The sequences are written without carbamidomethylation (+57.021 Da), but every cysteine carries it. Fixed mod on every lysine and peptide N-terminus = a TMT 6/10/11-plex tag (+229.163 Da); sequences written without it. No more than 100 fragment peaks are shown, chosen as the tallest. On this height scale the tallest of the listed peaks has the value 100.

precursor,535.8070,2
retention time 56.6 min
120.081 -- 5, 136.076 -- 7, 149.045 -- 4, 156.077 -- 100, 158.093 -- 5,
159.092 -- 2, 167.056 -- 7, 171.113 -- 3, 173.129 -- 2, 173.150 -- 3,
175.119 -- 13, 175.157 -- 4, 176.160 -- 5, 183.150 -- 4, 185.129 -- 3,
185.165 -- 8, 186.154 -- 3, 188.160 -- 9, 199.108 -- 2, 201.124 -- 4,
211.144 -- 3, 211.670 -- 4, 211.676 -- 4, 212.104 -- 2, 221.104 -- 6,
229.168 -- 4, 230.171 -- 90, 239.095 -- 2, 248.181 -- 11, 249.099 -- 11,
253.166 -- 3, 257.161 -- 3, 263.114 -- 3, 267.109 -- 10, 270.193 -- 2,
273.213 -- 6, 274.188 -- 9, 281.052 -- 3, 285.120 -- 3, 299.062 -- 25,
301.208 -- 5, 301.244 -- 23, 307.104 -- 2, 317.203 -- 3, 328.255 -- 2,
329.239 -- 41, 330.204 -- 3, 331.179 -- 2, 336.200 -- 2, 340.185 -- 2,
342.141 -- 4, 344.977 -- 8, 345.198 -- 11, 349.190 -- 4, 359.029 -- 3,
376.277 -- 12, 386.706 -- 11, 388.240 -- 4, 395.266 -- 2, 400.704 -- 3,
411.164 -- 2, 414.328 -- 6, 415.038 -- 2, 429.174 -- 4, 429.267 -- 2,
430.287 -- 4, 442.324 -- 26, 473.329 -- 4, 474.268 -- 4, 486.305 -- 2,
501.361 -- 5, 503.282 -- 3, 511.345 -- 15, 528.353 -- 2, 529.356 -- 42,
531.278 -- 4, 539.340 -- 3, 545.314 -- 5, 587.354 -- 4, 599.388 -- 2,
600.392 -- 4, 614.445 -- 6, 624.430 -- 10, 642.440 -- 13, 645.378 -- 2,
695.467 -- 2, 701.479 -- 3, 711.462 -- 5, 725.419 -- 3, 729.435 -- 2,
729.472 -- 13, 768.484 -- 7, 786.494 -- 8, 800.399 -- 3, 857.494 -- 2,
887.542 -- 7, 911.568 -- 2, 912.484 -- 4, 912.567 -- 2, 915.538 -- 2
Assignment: VISLSGEH (99%)
Mods: only the fixed ones
Elemental formula: C44[13C]4H80N11[15N]O15
Monoisotopic mass: 1069.5971 Da
Precursor mass error: +2.2 ppm
Share of listed intensity explained: 58%
Bonds covered: 7 of 7
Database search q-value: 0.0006
Termini: one end was not made by the enzyme
Annotated peaks: [(156.077, "y1+"), (230.171, "cleaved tag"), (529.356, "b3+"), (329.239, "b1+"), (442.324, "b2+"), (301.244, "a1+"), (511.345, "b3-H2O+"), (729.472, "b5+"), (642.440, "b4+"), (624.430, "b4-H2O+"), (267.109, "y2-H2O+"), (786.494, "b6+"), (887.542, "a7+"), (768.484, "b6-H2O+"), (414.328, "a2+"), (614.445, "a4+"), (711.462, "b5-H2O+"), (501.361, "a3+"), (342.141, "y3+"), (429.174, "y4+"), (201.124, "int. IS"), (701.479, "a5+"), (285.120, "y2+"), (411.164, "y4-H2O+"), (915.538, "b7+"), (173.129, "int. IS-CO")]

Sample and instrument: The biological material was derived from Mus musculus. Sample conditions: material: liver. Proteolytic enzyme: trypsin. Instrument of acquisition: Q Exactive HF.